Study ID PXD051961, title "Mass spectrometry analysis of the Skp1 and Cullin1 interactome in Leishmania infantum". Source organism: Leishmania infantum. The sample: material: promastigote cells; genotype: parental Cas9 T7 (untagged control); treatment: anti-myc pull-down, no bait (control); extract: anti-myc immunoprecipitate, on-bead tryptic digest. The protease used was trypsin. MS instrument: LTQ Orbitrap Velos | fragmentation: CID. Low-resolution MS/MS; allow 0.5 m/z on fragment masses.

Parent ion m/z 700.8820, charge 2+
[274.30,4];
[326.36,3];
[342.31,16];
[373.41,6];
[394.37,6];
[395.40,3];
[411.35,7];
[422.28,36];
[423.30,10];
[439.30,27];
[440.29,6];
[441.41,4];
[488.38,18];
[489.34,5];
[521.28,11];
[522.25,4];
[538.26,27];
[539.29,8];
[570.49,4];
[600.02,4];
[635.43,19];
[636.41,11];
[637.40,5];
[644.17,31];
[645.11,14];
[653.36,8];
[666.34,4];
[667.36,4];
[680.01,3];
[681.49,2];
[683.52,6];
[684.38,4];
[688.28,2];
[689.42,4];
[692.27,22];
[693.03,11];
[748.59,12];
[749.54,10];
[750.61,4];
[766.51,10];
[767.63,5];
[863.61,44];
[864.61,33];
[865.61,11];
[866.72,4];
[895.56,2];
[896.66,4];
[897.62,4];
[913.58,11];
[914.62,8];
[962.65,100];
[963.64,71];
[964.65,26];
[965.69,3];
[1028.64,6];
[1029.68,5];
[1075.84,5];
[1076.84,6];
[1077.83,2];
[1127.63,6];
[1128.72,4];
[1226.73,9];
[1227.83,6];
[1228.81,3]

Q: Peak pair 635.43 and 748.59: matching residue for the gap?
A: The interval measures 113.16 and matches leucine or isoleucine (L/I), residue mass 113.08.

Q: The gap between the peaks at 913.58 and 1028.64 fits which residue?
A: The two peaks differ by 115.06; this matches aspartate (D), residue mass 115.03.

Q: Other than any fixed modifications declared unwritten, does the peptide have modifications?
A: No, nothing to report.

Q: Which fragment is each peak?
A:
| m/z | ion |
|---|---|
| 274.30 | y2+ +VR |
| 373.41 | y3+ +V |
| 488.38 | y4+ +D |
| 635.43 | y5+ +F |
| 748.59 | y6+ +L |
| 863.61 | y7+ +D |
| 962.65 | y8+ +V |
| 1075.84 | y9+ +I |
| 644.17 | y11++ +PN |
| 326.36 | b4+ |
| 439.30 | b5+ +I |
| 653.36 | b7+ +VD |
| 766.51 | b8+ +L |
| 913.58 | b9+ +F |
| 1028.64 | b10+ +D |
| 1127.63 | b11+ +V |
| 1226.73 | b12+ +V |
| 422.28 | b5-NH3+ |
| 521.28 | b6-NH3+ |
| 895.56 | b9-H2O+ |
| 896.66 | b9-NH3+ |
| 411.35 | a5+ |
| 538.26 | b6+ or y9++ |
| 692.27 | prec-H2O++ |
| 423.30 | b5-NH3+ iso1 |
| 440.29 | b5+ iso1 |
| 489.34 | y4+ iso1 |
| 522.25 | b6-NH3+ iso1 |
| 767.63 | b8+ iso1 |
| 914.62 | b9+ iso1 |
| 963.64 | y8+ iso1 |
| 1029.68 | b10+ iso1 |
| 1128.72 | b11+ iso1 |
| 1227.83 | b12+ iso1 |

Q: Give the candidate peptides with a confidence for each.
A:
* GGPNIVDLFDVVR | 0.99

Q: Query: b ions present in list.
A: b4, b5, b7, b8, b9, b10, b11 and b12.

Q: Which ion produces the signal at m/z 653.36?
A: m/z 653.36 is due to b7+, that is, the first 7 residues (GGPNIVD), charge 1+.